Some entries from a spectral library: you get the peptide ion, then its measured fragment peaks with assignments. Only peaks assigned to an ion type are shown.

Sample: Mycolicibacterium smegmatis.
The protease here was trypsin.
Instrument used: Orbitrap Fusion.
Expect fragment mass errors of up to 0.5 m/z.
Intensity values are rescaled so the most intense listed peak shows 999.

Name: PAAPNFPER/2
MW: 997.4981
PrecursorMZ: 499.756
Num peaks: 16
141.12 513 a(2)
169.14 999 b(2)
175.17 351 y(1)
212.16 86 a(3)
240.09 360 b(3)
380.29 184 y(6)++
401.22 182 y(3)
548.26 118 y(4)
662.31 201 y(5)
742.38 87 y(6)-NH3
759.40 879 y(6)
760.37 244 y(6) M+1
830.42 339 y(7)
831.27 83 y(7) M+1
901.50 379 y(8)
902.40 122 y(8) M+1
Estimated confidence: 99%